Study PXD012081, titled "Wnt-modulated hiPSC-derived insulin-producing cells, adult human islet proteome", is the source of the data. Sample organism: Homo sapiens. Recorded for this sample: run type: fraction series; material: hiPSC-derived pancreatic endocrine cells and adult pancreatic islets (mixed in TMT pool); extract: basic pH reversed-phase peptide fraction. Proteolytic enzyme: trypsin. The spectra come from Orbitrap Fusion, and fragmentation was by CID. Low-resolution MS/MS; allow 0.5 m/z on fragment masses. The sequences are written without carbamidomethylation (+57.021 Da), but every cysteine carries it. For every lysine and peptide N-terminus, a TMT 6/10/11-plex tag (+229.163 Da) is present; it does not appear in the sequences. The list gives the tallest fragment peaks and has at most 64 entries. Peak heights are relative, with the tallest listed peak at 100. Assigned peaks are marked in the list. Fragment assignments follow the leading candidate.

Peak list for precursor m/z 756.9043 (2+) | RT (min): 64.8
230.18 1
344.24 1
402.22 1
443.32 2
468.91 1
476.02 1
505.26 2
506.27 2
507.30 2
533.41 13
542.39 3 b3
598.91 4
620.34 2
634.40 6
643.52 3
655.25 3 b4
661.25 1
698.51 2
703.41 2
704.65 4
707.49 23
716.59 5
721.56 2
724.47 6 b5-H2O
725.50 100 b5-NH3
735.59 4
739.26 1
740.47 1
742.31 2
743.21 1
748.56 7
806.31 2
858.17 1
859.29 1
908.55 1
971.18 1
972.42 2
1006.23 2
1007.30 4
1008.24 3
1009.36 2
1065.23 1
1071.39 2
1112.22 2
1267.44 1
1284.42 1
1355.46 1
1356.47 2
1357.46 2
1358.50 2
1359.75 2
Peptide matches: {"NVVLSGGSTM(+15.99)FR": "95%"}
Modified residues: oxidation on M10; Molecular formula: C62[13C]4H110N17[15N]O20S; Calculated mass: 1511.7969 Da; Explained intensity: 45%; Cleavages seen: 2 of 11; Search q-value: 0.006; Organism: Homo sapiens; Precursor neutral mass: 1511.794 Da